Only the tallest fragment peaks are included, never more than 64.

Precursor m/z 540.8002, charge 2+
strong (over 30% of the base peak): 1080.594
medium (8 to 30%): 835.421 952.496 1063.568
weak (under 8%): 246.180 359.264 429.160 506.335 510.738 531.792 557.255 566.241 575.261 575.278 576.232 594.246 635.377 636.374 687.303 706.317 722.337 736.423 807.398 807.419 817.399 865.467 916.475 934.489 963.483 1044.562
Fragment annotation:
246.180,y2 +VK
359.264,y3 +L
506.335,y4 +F
635.377,y5 +E
736.423,y6 +T
865.467,y7 +E
952.496,y8 +S
575.261,b5
722.337,b6 +F
835.421,b7 +L
934.489,b8 +V
557.255,b5-H2O
916.475,b8-H2O
531.792,p-H2O(2+)
1080.594,p
Sequence: KSETEFLVK, very high, 99%
Monoisotopic mass: 1079.5863 Da
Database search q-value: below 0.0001
Organism: Flavobacterium johnsoniae
Order taken from the database: none

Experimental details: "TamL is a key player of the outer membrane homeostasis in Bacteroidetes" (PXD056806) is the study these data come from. This one is from Flavobacterium johnsoniae. Sample conditions: medium: CYE medium. Protease: trypsin. Acquisition was done on timsTOF Pro.